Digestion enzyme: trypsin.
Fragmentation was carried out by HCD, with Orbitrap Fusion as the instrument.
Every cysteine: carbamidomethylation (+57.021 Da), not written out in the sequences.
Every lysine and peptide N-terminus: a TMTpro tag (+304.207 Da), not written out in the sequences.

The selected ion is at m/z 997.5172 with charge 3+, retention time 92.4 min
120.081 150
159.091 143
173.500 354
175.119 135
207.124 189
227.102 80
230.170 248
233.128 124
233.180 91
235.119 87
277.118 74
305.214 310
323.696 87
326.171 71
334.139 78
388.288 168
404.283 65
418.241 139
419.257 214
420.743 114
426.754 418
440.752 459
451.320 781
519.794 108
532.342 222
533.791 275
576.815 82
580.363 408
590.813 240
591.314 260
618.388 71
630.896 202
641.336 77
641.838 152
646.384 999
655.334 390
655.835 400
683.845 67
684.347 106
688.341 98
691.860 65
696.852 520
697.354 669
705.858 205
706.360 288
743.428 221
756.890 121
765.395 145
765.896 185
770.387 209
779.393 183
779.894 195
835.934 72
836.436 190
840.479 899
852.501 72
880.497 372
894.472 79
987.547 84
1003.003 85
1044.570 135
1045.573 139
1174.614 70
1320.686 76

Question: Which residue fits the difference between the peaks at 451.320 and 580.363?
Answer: Gap: 129.043 | Match: glutamate (E) | Residue mass: 129.043

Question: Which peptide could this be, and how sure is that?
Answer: NLNPHWNETFLFEGFPYEK 99%

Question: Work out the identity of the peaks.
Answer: 120.081 -> imm F | 159.091 -> imm W | 207.124 -> internal-PH-CO | 235.119 -> internal-PH | 277.118 -> internal-FE | 305.214 -> tag ion | 334.139 -> internal-FEG | 419.257 -> b1 | 420.743 -> y4^2 | 440.752 -> b5^2 | 451.320 -> y1 | 532.342 -> b2 | 533.791 -> b6^2 | 580.363 -> y2 | 590.813 -> b7^2 | 591.314 -> b7^2 isotope | 618.388 -> a3 | 646.384 -> b3 | 655.334 -> b8^2 | 655.835 -> b8^2 isotope | 696.852 -> b9-H2O^2 | 697.354 -> b9-H2O^2 isotope | 705.858 -> b9^2 | 706.360 -> b9^2 isotope | 770.387 -> b10-H2O^2 | 779.393 -> b10^2 | 779.894 -> b10^2 isotope | 835.934 -> b11^2 | 840.479 -> y4 | 852.501 -> a5 | 880.497 -> b5 | 987.547 -> y5 | 1044.570 -> y6 | 1045.573 -> y6 isotope | 1320.686 -> y8

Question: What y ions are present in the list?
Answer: y1, y2, y4, y5, y6 and y8.

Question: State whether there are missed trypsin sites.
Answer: The peptide contains none.